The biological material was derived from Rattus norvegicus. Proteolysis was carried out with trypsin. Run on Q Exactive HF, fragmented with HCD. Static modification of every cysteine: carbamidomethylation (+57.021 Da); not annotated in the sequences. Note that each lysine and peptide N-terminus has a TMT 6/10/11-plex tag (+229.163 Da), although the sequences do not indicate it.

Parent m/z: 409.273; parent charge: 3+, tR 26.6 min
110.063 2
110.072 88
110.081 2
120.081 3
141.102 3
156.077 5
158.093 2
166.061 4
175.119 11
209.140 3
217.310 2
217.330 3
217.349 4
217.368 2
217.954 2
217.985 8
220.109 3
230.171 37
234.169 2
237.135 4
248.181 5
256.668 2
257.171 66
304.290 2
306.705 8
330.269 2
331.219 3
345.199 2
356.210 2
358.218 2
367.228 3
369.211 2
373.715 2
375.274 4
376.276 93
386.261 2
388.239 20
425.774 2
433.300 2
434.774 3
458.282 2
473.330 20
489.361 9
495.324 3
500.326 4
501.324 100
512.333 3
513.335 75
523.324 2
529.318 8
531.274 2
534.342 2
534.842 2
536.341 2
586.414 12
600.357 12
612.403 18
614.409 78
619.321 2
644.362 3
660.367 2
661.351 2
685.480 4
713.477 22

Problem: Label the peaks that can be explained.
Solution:
- 110.07: imm H
- 209.14: internal-VH-CO
- 230.17: cleaved tag
- 237.14: internal-VH
- 257.17: y2++
- 306.71: y3++
- 331.22: b1+
- 376.28: y1+
- 388.24: b2+
- 425.77: b6++
- 473.33: a3+
- 495.32: y2-H2O+
- 501.32: b3+
- 513.34: y2+
- 586.41: a4+
- 612.40: y3+
- 614.41: b4+
- 685.48: a5+
- 713.48: b5+

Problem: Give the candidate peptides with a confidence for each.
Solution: TGLIVHK (confidence 0.98)

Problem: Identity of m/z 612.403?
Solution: That peak, m/z 612.403, is y3+: the last 3 residues (VHK), charge 1+.

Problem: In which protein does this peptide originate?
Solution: 4-hydroxy-2-oxoglutarate aldolase, mitochondrial (Hoga1, A6JHA2), residues 199 to 205.

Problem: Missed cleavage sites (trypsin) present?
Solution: None.

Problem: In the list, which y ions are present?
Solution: y1, y2 and y3.